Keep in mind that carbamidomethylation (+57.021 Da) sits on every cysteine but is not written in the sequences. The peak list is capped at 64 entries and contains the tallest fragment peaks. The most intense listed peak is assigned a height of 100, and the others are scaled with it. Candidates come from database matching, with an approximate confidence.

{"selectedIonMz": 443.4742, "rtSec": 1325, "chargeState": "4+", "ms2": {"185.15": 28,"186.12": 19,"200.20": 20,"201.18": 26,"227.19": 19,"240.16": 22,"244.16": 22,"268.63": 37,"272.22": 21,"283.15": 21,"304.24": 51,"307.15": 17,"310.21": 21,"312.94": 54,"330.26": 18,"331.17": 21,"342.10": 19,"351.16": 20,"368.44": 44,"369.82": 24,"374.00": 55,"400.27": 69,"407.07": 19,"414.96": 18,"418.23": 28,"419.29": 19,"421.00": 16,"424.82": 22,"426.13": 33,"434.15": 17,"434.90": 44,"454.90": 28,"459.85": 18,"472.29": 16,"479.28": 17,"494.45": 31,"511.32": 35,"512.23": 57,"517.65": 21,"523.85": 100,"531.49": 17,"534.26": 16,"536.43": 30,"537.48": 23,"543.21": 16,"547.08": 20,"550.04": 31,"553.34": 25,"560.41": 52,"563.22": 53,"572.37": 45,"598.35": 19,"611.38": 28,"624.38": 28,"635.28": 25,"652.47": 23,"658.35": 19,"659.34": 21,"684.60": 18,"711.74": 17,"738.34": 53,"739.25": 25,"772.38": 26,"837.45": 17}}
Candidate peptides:
- WATHGVPNAVNSHPQR	0.99
PTMs: none; Precursor error: -1.9 ppm; Intensity explained: 31%; Species: Mus musculus
Fragment assignments:
240.16  b2-H2O
312.94  y5^2
331.17  a3
374.00  y10^3
400.27  y3
426.13  y12^3
454.90  y8^2
512.23  y9^2
553.34  b5
560.41  y10^2
624.38  y5
652.47  b6
738.34  y6
739.25  y6 iso1
837.45  y7

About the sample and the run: The sample material stems from Mus musculus. The study asks which proteins the TP53 target E3 ubiquitin ligase RNF144B controls during suppression of transformation. Oncogene-expressing (E1A and HRas G12V) mouse embryonic fibroblasts carrying a control shRNA against Renilla luciferase or an shRNA against Rnf144b were compared by label-free steady-state proteomics in three biological replicates each. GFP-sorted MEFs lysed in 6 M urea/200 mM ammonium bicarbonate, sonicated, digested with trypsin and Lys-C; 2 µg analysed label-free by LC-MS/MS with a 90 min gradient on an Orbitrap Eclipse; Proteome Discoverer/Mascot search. The protein sample was treated with trypsin for digestion. Instrument used: Orbitrap Eclipse. Fragmentation used: HCD. Fragment tolerance: 0.5 m/z.